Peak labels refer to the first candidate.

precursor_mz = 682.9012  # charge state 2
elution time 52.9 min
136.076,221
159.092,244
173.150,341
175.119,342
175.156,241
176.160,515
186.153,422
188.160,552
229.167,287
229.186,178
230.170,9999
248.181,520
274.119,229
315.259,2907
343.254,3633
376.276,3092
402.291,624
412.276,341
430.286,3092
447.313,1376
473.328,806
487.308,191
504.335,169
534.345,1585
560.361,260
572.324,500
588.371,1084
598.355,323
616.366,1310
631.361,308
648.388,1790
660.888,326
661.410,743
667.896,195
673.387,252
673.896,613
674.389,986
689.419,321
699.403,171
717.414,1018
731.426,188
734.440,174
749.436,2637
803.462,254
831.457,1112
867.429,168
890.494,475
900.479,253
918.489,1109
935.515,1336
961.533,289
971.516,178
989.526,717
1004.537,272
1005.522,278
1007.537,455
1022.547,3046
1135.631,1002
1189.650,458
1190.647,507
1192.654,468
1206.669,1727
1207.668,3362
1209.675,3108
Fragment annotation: 159.092 immonium W | 230.170 cleaved tag | 274.119 internal SW | 315.259 a1 | 343.254 b1 | 376.276 y1 | 402.291 a2 | 412.276 b2-H2O | 430.286 b2 | 447.313 y2 | 534.345 y3 | 588.371 a3 | 598.355 b3-H2O | 616.366 b3 | 631.361 y4-NH3 | 648.388 y4 | 673.896 prec-H2O^2+ | 674.389 prec-NH3^2+ | 689.419 a4 | 699.403 b4-H2O | 717.414 b4 | 731.426 y5-H2O | 749.436 y5 | 803.462 a5 | 831.457 b5 | 890.494 a6 | 900.479 b6-H2O | 918.489 b6 | 935.515 y6 | 961.533 a7 | 971.516 b7-H2O | 989.526 b7 | 1004.537 y7-H2O | 1005.522 y7-NH3 | 1022.547 y7
Leading candidate: [+229.1629]-LSWTNSAK[+229.1629] - 99%
Modified residues: a TMT 6/10/11-plex tag on the N-terminus and a TMT 6/10/11-plex tag on K8
Formula: C56[13C]8H103N13[15N]2O17
Monoisotopic mass: 1363.7865 Da
Matched intensity: 72%
Bonds covered: 7 of 7
Taxon: Drosophila melanogaster

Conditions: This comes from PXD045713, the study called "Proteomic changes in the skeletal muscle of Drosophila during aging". The analysed material came from Drosophila melanogaster. Recorded for this sample: run type: fraction series; strain: w1118; material: thorax (skeletal muscle), male; mixed conditions: age 1 week and 8 weeks; fraction: 11. Digestion was done with trypsin. Instrument: Orbitrap Fusion; fragmentation: HCD.